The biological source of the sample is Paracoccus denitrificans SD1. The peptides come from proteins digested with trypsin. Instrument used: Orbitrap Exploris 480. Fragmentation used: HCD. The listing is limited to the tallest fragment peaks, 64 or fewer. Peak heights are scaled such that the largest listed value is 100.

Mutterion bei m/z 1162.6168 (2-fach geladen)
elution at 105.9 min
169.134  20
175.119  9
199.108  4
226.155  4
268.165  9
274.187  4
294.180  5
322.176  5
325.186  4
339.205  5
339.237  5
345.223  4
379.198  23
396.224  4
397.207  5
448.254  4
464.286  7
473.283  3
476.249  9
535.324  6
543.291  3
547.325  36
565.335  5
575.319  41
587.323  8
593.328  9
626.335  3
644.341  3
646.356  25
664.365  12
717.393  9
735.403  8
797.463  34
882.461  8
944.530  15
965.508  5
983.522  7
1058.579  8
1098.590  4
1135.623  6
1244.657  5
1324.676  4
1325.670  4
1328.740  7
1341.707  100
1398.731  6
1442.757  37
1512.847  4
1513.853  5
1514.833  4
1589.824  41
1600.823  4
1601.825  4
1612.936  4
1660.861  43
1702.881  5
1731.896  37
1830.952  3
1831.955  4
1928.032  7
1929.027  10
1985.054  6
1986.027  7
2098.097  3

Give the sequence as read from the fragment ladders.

With m/z 1162.6168 and charge 2+, the precursor has a neutral mass of 2323.219 Da.

Stepping through the y ions from the C-terminus, beginning from water plus a proton (19.018):
y1 175.119: +156.101 = R
y2 274.187: +99.068 = V
y3 345.223: +71.036 = A
y4 473.283: +128.060 = Q
y5 587.323: +114.040 = N
y7 797.463: +210.140 = possibly L/I + P (order not shown)
y8 944.530: +147.067 = F
y9 1058.579: +114.049 = N
y10 1244.657: +186.078 = W
y11 1341.707: +97.050 = P
y12 1442.757: +101.050 = T
y13 1589.824: +147.067 = F
y14 1660.861: +71.037 = A
y15 1731.896: +71.035 = A
y16 1830.952: +99.056 = V
y 2098.097: +267.145 = residues left unassigned
Between the last y ion and the whole peptide (MH+): 226.13 = residues left unassigned

With a proton (1.007) as the starting point, the b ladder from the N-terminus reads:
b 397.207: +396.200 = residues left unassigned
b 593.328: +196.121 = possibly P + V (order not shown)
b 664.365: +71.037 = A
b 735.403: +71.038 = A
b 882.461: +147.058 = F
b 983.522: +101.061 = T

Across the two ladders, b 397.207 to the complement of y 2098.097: 170.07 = residues left unassigned
Across the two ladders, b 397.207 to the complement of y 1830.952: 97.07 = P

Partial sequence: <226.13><170.07>PVAAFTPWNF<210.140>NQAVR.

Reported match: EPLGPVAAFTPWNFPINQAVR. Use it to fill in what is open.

Gap 226.13 -> EP (226.095)
Gap 170.07 -> LG (170.106)
Gap 210.140 -> PI (210.137)
Peptide mass: 2323.211 Da (calculated).

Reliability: near certain
Matched peaks:
  175.119 y1+
  274.187 y2+
  345.223 y3+
  473.283 y4+
  587.323 y5+
  797.463 y7+
  944.530 y8+
  1058.579 y9+
  1244.657 y10+
  1341.707 y11+
  1442.757 y12+
  1589.824 y13+
  1660.861 y14+
  1731.896 y15+
  1830.952 y16+
  1928.032 y17+
  1985.054 y18+
  2098.097 y19+
  397.207 b4+
  593.328 b6+
  664.365 b7+
  735.403 b8+
  882.461 b9+
  983.522 b10+
  1324.676 y11-NH3+
  322.176 b3-H2O+
  379.198 b4-H2O+
  476.249 b5-H2O+
  575.319 b6-H2O+
  646.356 b7-H2O+
  717.393 b8-H2O+
  965.508 b10-H2O+
  199.108 a2+
  565.335 a6+
  268.165 int PLG
  325.186 int PIN
  339.205 int PVAA
  464.286 int PLGPV
  535.324 int PLGPVA
  1325.670 y11-NH3+ M+1
  1831.955 y16+ M+1
  1929.027 y17+ M+1